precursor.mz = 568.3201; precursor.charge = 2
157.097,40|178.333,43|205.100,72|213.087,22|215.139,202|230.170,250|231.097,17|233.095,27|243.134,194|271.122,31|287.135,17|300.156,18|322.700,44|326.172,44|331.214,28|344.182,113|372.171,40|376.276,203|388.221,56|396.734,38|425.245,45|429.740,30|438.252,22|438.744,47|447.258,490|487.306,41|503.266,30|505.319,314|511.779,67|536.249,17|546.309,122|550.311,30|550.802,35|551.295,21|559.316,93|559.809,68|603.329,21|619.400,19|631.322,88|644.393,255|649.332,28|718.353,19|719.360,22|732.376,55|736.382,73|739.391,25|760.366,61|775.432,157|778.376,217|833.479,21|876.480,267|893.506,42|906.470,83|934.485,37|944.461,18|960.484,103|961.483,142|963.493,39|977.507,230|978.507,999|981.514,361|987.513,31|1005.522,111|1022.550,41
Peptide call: IETMREK(tmt) (confidence 0.95)
Mods: a TMT 6/10/11-plex tag on K7
Calculated monoisotopic mass: 1134.6270 Da
Share of listed intensity explained: 54%
Bond coverage: 5 of 6
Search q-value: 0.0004
Source protein: Albumin (ALB, P02769)
Measured neutral mass: 1134.626 Da
Order not shown by the fragments: M4-R5
What each peak is:
- 447.258: y5²⁺
- 505.319: y2
- 876.480: y5-NH3
- 644.393: y3-NH3
- 230.170: cleaved tag
- 376.276: y1
- 215.139: a2
- 243.134: b2
- 775.432: y4-NH3
- 344.182: b3
- 1005.522: y6-NH3
- 559.316: prec-H2O²⁺
- 631.322: b5
- 205.100: int TM-CO
- 559.809: prec-NH3²⁺
- 511.779: y6²⁺
- 760.366: b6
- 388.221: y4-NH3²⁺
- 732.376: a6
- 438.744: y5-NH3²⁺
- 326.172: b3-H2O
- 893.506: y5
- 487.306: y2-H2O
- 1022.550: y6
- 372.171: b6-NH3²⁺
- 396.734: y4²⁺
- 503.266: y6-NH3²⁺
- 233.095: int TM
- 213.087: int ET-H2O
- 438.252: y5-H2O²⁺
- 603.329: a5
- 231.097: int ET

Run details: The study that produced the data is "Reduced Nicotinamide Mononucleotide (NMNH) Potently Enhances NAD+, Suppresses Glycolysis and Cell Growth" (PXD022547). The sample was sourced from Homo sapiens. Protein digestion was performed with trypsin. The fragmentation method was HCD, and the measurements were made on Orbitrap Fusion Lumos.